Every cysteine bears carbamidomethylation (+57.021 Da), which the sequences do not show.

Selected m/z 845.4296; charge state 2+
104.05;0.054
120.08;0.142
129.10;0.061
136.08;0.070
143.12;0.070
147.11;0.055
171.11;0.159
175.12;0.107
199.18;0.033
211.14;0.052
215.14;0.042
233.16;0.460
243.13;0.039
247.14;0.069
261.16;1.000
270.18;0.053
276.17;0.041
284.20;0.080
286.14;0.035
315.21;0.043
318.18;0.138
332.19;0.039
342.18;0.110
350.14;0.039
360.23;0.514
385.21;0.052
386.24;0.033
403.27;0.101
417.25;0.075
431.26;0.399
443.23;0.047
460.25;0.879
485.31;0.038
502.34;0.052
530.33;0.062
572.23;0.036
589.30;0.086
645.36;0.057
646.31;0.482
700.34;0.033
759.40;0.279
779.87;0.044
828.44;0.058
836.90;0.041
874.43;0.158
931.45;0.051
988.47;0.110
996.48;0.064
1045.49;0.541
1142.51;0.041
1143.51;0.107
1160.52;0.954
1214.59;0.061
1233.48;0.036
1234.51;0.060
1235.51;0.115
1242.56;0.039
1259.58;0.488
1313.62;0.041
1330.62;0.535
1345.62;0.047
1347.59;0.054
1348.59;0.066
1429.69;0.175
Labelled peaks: 175.12 y1 +R | 276.17 y2 +T | 460.25 y4 +PS | 589.30 y5 +E | 646.31 y6 +G | 759.40 y7 +I | 874.43 y8 +D | 988.47 y9 +N | 1045.49 y10 +G | 1160.52 y11 +D | 1259.58 y12 +V | 1330.62 y13 +A | 1429.69 y14 +V | 261.16 b2 +LF | 360.23 b3 +V | 431.26 b4 +A | 530.33 b5 +V | 645.36 b6 +D | 931.45 b9 +GND | 443.23 y4-NH3 | 1142.51 y11-H2O | 1242.56 y12-NH3 | 233.16 a2 | 403.27 a4 | 502.34 a5 | 143.12 int. VA-CO | 171.11 int. VA | 247.14 int. FV | 270.18 int. VAV | 286.14 int. AVD | 318.18 int. FVA | 385.21 int. VAVD | 417.25 int. FVAV | 120.08 F immonium
Assignment: LFVAVDGNDIGEPSTR (high, 99%)
PTMs: none
Calculated mass: 1688.8370 Da
Matched intensity: 84%
Measured neutral mass: 1688.845 Da

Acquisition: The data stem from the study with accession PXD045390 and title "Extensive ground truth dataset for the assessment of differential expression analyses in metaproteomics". The digest was prepared with trypsin. The peptide ions were fragmented by HCD; the mass spectrometer was Orbitrap Exploris 480.